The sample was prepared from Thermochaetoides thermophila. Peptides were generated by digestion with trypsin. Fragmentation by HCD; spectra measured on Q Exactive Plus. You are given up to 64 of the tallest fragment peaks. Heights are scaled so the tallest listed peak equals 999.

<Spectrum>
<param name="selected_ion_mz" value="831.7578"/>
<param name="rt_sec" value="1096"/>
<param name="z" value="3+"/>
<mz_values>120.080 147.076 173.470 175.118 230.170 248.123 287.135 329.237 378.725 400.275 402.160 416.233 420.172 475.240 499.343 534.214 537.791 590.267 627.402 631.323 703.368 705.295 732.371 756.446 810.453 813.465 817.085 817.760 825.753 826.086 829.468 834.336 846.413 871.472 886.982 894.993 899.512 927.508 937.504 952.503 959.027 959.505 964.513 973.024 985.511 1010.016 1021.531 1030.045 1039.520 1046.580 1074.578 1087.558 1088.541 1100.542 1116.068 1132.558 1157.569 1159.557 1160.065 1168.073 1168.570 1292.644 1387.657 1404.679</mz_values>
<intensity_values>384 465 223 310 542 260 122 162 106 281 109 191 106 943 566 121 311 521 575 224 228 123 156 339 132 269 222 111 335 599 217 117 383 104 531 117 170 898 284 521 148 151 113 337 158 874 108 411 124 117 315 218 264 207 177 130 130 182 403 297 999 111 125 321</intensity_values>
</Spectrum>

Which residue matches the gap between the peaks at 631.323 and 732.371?
The step is 101.048; threonine (T) has residue mass 101.048 and matches it.

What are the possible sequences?
[TMT6plex]-GESQTNIEITK[TMT6plex]EDDWNR (confident)

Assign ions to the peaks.
175.118 (y1), 230.170 (cleaved tag), 416.233 (b2), 475.240 (y3), 590.267 (y4), 631.323 (b4), 703.368 (y9 2+), 705.295 (y5), 732.371 (b5), 825.753 (precursor-H2O 3+), 826.086 (precursor-NH3 3+), 834.336 (y6), 846.413 (b6), 894.993 (b12 2+), 952.503 (b13 2+), 959.505 (b7), 1010.016 (b14 2+), 1039.520 (y15 2+), 1088.541 (b8), 1292.644 (y8)

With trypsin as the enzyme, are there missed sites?
Missed cleavages: 1; C-terminal to K11.

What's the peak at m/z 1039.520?
Peak m/z 1039.520 -> y15 2+: the last 15 residues (SQTNIEITKEDDWNR), charge 2+.

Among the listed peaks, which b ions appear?
b2, b4, b5, b6, b7, b8, b12, b13 and b14.